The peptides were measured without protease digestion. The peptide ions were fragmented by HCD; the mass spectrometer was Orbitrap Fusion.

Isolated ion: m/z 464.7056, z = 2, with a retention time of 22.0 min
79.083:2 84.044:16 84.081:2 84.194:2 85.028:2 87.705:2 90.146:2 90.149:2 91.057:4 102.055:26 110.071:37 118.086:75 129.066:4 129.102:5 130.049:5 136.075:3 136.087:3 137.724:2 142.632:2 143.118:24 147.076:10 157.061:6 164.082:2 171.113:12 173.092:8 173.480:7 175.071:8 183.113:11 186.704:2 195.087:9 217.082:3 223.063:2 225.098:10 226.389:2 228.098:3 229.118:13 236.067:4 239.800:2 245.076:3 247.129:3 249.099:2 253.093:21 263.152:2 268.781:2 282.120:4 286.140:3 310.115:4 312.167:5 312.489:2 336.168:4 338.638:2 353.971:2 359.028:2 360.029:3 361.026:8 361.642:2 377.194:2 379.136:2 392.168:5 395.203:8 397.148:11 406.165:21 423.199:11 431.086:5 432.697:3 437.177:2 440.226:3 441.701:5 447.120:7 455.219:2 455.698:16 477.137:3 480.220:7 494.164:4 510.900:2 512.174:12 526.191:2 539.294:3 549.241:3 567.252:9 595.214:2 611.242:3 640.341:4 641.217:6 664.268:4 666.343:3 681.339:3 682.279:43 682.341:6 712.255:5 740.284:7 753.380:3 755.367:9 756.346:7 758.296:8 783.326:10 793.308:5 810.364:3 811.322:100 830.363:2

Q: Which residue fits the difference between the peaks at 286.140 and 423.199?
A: The two peaks differ by 137.059; this matches histidine (H), residue mass 137.059.

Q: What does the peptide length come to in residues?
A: Residue count: 9.

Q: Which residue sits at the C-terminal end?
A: Valine, V.

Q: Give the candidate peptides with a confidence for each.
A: {"AVDHGSDEV": "very strong"}

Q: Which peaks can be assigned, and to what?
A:
- 118.086: y1
- 247.129: y2
- 758.296: y7
- 171.113: b2
- 286.140: b3
- 423.199: b4
- 480.220: b5
- 567.252: b6
- 682.279: b7
- 811.322: b8
- 406.165: b8(2+)
- 229.118: y2-H2O
- 740.284: y7-H2O
- 549.241: b6-H2O
- 664.268: b7-H2O
- 793.308: b8-H2O
- 143.118: a2
- 395.203: a4
- 783.326: a8
- 455.698: precursor-H2O(2+)
- 195.087: HG internal
- 217.082: DE-CO internal
- 225.098: DH-CO internal
- 245.076: DE internal
- 253.093: DH internal
- 282.120: HGS internal
- 310.115: DHG internal
- 397.148: DHGS internal
- 84.044: imm. E-H2O
- 102.055: imm. E
- 110.071: imm. H

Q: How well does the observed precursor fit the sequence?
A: With a calculated m/z of 464.7040, the error comes to +3.5 ppm.

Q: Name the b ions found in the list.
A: b2, b3, b4, b5, b6, b7 and b8.